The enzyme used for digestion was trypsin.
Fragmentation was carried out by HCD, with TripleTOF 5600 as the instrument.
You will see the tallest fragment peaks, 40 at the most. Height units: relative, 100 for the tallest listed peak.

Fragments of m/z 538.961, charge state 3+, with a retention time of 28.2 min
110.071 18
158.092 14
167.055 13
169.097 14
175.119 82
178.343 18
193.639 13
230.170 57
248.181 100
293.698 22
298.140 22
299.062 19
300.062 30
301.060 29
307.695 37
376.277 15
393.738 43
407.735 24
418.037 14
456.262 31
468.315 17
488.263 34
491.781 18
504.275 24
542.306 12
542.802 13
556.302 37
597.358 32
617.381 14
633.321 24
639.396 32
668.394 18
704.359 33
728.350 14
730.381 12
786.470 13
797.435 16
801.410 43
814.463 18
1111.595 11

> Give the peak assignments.
- 175.119: y1 +R
- 504.275: y4 +VTE
- 633.321: y5 +E
- 704.359: y6 +A
- 801.410: y7 +P
- 193.639: b1++ +[TMT6plex]-R
- 307.695: b3++ +VE
- 814.463: b5 +AE
- 407.735: b5++
- 456.262: b6++ +P
- 491.781: b7++ +A
- 1111.595: b8 +E
- 556.302: b8++
- 158.092: y1-NH3
- 468.315: b2-NH3
- 597.358: b3-NH3
- 668.394: b4-NH3
- 797.435: b5-NH3
- 786.470: a5
- 169.097: int. PA
- 298.140: int. AEP
- 230.170: cleaved tag

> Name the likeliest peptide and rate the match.
[TMT6plex]-RVEAEPAEVTER
How sure: 0.99
Other possibilities: nothing close

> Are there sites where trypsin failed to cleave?
Number missed: 1, directly after R1.